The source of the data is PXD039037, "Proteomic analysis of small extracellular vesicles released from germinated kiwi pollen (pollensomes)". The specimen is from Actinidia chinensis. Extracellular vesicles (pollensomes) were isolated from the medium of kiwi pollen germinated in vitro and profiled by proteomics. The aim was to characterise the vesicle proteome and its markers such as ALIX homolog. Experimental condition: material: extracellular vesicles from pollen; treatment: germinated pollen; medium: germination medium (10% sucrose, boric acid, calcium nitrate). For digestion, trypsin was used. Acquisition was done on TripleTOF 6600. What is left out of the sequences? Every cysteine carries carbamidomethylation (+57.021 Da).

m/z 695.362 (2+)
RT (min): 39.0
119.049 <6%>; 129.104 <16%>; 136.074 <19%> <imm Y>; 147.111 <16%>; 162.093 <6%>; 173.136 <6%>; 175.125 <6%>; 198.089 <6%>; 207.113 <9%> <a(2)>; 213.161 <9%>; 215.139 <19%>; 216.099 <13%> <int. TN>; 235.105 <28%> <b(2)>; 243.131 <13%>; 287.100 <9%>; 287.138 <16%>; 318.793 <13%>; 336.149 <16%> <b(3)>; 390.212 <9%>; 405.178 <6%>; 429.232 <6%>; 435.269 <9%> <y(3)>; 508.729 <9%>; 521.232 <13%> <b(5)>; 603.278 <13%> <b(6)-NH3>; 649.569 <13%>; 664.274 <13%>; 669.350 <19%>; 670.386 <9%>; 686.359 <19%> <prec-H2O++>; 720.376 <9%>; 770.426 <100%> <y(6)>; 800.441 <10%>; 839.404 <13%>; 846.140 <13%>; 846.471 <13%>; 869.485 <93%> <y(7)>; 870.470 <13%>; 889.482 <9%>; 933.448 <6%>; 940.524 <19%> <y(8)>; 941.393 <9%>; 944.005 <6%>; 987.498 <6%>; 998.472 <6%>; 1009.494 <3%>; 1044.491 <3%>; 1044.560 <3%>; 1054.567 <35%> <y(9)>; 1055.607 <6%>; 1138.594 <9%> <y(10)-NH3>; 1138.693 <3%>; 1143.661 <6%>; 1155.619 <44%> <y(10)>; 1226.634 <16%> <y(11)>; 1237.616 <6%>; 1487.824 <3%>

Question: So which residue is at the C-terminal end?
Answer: Arginine, written R.

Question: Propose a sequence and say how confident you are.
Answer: YATNAVTSFIFR
Estimated confidence: very high

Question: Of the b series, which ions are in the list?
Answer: b2, b3 and b5.

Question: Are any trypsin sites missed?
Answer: No, none.

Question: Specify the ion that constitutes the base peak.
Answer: For m/z 770.426, the assignment is y(6): the last 6 residues (TSFIFR), charge 1+.